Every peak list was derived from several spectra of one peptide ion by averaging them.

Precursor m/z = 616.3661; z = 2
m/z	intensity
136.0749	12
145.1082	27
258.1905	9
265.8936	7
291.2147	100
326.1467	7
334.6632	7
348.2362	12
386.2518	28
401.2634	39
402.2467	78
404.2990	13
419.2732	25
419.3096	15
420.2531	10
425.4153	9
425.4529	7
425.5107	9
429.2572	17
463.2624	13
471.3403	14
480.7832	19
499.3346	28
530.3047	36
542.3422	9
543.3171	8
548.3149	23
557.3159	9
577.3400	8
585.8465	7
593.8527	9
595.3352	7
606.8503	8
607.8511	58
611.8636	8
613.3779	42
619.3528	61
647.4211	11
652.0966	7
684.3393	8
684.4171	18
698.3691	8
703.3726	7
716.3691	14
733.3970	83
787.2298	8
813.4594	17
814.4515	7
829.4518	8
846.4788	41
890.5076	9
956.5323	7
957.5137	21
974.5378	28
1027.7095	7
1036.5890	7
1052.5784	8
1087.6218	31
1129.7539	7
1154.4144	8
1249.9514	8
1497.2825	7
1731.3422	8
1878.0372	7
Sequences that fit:
- (itraq4)-LQINAEQK(itraq4) (confidence 0.99)
PTMs: an iTRAQ 4-plex tag on the N-terminus and an iTRAQ 4-plex tag on K8
Calculated mass: 1230.7176 Da
Explained intensity: 68%
Bond coverage: 7 of 7
Order not shown by the fragments: none
Ions assigned:
ion	m/z
y1	291.2147
y2	419.2732
y3	548.3149
y4	619.3528
y5	733.3970
y6	846.4788
y7	974.5378
b1	258.1905
b2	386.2518
b3	499.3346
b4	613.3779
b5	684.4171
b6	813.4594
y2-18	401.2634
y2-17	402.2467
y3-18	530.3047
y5-17	716.3691
y6-17	829.4518
y7-18	956.5323
y7-17	957.5137
a3	471.3403
prec-17^2+	607.8511
intact tag	145.1082
b6 isotope	814.4515

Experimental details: The sample material stems from Plasmodium falciparum. Note that fragmentation was by HCD.